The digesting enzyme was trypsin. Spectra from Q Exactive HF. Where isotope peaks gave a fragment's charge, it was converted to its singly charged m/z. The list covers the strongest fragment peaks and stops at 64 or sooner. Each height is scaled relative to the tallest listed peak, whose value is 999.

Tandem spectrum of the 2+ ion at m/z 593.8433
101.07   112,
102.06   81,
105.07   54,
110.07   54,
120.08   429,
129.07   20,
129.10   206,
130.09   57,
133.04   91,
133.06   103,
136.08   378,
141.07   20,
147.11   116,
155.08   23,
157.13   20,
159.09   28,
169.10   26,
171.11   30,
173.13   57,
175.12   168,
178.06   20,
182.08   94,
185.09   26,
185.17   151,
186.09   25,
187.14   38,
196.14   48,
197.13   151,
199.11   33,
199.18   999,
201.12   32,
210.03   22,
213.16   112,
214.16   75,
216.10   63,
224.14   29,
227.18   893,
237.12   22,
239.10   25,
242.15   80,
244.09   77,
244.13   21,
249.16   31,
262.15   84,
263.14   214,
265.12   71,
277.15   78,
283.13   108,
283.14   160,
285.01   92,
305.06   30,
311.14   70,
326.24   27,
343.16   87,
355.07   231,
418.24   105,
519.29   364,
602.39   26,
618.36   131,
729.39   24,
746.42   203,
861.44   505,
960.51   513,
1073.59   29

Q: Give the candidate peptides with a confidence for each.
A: ILVDQVTGVSR
Confidence: near certain, 99%

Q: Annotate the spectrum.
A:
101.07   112 [Q immonium],
102.06   81 [?],
105.07   54 [?],
110.07   54 [?],
120.08   429 [?],
129.07   20 [?],
129.10   206 [?],
130.09   57 [?],
133.04   91 [?],
133.06   103 [?],
136.08   378 [?],
141.07   20 [?],
147.11   116 [?],
155.08   23 [?],
157.13   20 [?],
159.09   28 [?],
169.10   26 [?],
171.11   30 [?],
173.13   57 [int. VT-CO],
175.12   168 [y1],
178.06   20 [?],
182.08   94 [?],
185.09   26 [?],
185.17   151 [int. LV-CO],
186.09   25 [?],
187.14   38 [?],
196.14   48 [?],
197.13   151 [?],
199.11   33 [?],
199.18   999 [a2],
201.12   32 [int. VT],
210.03   22 [?],
213.16   112 [int. LV],
214.16   75 [?],
216.10   63 [int. DQ-CO],
224.14   29 [?],
227.18   893 [b2],
237.12   22 [?],
239.10   25 [?],
242.15   80 [?],
244.09   77 [int. DQ],
244.13   21 [int. GVS],
249.16   31 [?],
262.15   84 [y2],
263.14   214 [?],
265.12   71 [?],
277.15   78 [?],
283.13   108 [?],
283.14   160 [?],
285.01   92 [?],
305.06   30 [?],
311.14   70 [?],
326.24   27 [b3],
343.16   87 [int. VDQ],
355.07   231 [?],
418.24   105 [y4],
519.29   364 [y5],
602.39   26 [?],
618.36   131 [y6],
729.39   24 [y7-NH3],
746.42   203 [y7],
861.44   505 [y8],
960.51   513 [y9],
1073.59   29 [y10]

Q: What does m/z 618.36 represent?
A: The ion y6 accounts for m/z 618.36: the last 6 residues (VTGVSR), charge 1+.

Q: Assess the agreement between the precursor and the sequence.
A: The calculated value is m/z 593.8431, and the resulting error is +0.3 ppm.

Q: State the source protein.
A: ELAV-like protein 4 (Elavl4, Q61701), residues 168 to 178.

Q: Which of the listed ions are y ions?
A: y1, y2, y4, y5, y6, y7, y8, y9 and y10.